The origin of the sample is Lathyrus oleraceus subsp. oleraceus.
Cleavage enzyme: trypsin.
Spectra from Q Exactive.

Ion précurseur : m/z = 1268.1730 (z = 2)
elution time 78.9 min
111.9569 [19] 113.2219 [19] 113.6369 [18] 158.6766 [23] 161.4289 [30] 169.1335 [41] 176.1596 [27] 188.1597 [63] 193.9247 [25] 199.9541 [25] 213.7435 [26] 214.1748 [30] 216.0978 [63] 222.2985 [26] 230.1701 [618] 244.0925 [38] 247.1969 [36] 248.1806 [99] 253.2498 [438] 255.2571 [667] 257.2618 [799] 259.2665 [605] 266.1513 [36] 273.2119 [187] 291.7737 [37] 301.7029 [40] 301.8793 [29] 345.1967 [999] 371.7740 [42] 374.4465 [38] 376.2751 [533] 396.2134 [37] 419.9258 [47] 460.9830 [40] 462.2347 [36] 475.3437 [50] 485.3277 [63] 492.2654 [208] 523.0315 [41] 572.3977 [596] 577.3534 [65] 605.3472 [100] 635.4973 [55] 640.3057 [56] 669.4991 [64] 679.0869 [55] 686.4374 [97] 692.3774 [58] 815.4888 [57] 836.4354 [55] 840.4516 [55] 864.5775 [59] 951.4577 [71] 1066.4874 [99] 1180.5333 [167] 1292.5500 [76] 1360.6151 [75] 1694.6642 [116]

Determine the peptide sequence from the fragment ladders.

The precursor, m/z 1268.1730 with charge state 2+, has neutral mass 2534.331 Da.

y ladder, starting at 19.018 for water plus a proton, read from the C-terminus:
y1 376.2751: +357.2573 = K(+229.16)
y2 475.3437: +99.0686 = V
y3 572.3977: +97.0540 = P
y4 686.4374: +114.0397 = N
y5 815.4888: +129.0514 = E
From the final y ion to the full peptide (MH+): 1719.85 = an unassigned stretch

b series from the N-terminal end, starting value H+ (1.007):
b1 345.1967: +344.1894 = a mass that would fit D, after taking off the terminal +229.16
b2 492.2654: +147.0687 = F
b3 605.3472: +113.0818 = L/I
b4 692.3774: +87.0302 = S
b6 836.4354: +144.0580 = a gap that may be G + S (this step gives no order)
b7 951.4577: +115.0223 = D
b8 1066.4874: +115.0297 = D
b9 1180.5333: +114.0459 = N

Across the two ladders, b 1180.5333 to the complement of y 815.4888: 540.32 = an unassigned stretch

Together the steps give {344.1894}FLS{144.0580}DDN{540.32}ENPVK(+229.16), with each open stretch written as its mass. I and L are not distinguished.

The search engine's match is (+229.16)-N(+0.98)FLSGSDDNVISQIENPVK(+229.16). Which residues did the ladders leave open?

(+229.16)-N(+0.98) accounts for the 344.1894 gap (calc. 344.190).
GS accounts for the 144.0580 gap (calc. 144.053).
VISQI accounts for the 540.32 gap (calc. 540.327).
The peptide's calculated mass is 2534.327 Da.

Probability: 0.99
Fragment assignments:
y1 376.28
y2 475.34
y3 572.40
y4 686.44
y5 815.49
b1 345.20
b2 492.27
b3 605.35
b4 692.38
b6 836.44
b7 951.46
b8 1066.49
b9 1180.53
a3 577.35
cleaved tag 230.17